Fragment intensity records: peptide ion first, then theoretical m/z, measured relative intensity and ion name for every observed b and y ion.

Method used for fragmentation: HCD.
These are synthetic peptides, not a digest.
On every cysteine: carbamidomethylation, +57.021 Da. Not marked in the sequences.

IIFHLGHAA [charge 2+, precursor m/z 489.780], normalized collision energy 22
161.092; 0.121 y2
227.175; 0.398 b2
298.151; 0.051 y3
303.161; 0.063 y6++
355.172; 0.128 y4
374.244; 0.038 b3
376.696; 0.752 y7++
409.737; 0.354 b7++
433.238; 0.220 y8++
445.256; 0.500 b8++
468.257; 0.163 y5
511.303; 0.077 b4
605.315; 0.210 y6
624.387; 0.059 b5
752.384; 1.000 y7
818.467; 0.148 b7
865.468; 0.112 y8

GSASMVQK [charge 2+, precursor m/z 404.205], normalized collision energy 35
145.061; 0.309 b2
147.113; 1.000 y1
216.098; 0.072 b3
275.171; 0.335 y2
374.240; 0.242 y3
505.280; 0.237 y4
592.312; 0.653 y5
663.349; 0.220 y6

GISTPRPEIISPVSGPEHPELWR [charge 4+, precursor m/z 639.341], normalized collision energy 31
171.113; 0.306 b2
175.119; 0.098 y1
258.145; 0.060 b3
350.692; 0.093 y5++
355.203; 0.009 b7++
359.193; 0.012 b4
361.198; 0.043 y2
419.222; 0.123 y6++
419.725; 0.069 b8++
468.574; 0.290 y12+++
474.282; 0.085 y3
476.267; 0.041 b9++
497.584; 0.052 y13+++
532.270; 0.221 y8++
560.780; 0.390 y9++
576.325; 0.027 b11++
603.325; 0.040 y4
604.296; 1.000 y10++
612.346; 0.025 b6
624.851; 0.009 b12++
653.831; 0.266 y11++
694.360; 0.021 b20+++
700.373; 0.755 y18+++
700.378; 0.755 y5
702.357; 0.822 y12++
732.724; 0.292 y19+++
745.873; 0.381 y13++
766.406; 0.110 y20+++
795.417; 0.867 y21+++
802.415; 0.060 y14++
837.437; 0.188 y6
838.442; 0.273 b8
859.460; 0.010 b17++
951.526; 0.408 b9
966.479; 0.040 y7
972.005; 0.018 y17++
1063.532; 0.159 y8
1064.610; 0.182 b10
1098.582; 0.008 y19++
1120.553; 0.143 y9
1151.642; 0.139 b11
1207.585; 0.279 y10
1306.654; 0.034 y11
1403.707; 0.029 y12
1490.739; 0.010 y13